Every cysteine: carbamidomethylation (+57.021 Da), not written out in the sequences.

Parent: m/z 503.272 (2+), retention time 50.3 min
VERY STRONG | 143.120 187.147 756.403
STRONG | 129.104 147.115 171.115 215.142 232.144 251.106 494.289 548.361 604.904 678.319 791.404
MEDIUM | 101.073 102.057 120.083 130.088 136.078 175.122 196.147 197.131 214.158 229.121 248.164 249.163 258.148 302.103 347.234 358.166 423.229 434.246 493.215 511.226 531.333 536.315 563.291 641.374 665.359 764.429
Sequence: TLLDEWTK
Assignment confidence: almost certain
Modifications: none | Theoretical neutral mass: 1004.5179 Da | Matched intensity: 39% | Bonds covered: 6 of 7 | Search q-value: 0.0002 | Order not shown by the fragments: T1-L2
Interpreted peaks: imm(E) (102.06) | y1-H2O+ (129.10) | y1-NH3+ (130.09) | y1+ (147.12) | a2+ (187.15) | b2-H2O+ (197.13) | b2+ (215.14) | y2+ (248.16) | LDE internal (358.17) | y3+ (434.25) | y4+ (563.29) | y5+ (678.32) | y6+ (791.40)

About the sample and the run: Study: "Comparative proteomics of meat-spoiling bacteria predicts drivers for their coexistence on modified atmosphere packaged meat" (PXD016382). Recorded for this sample: material: bacterial cells; medium: meat simulation medium; time: exponential growth phase. Cleavage enzyme: trypsin. Fragmentation by HCD; spectra measured on Q Exactive HF-X.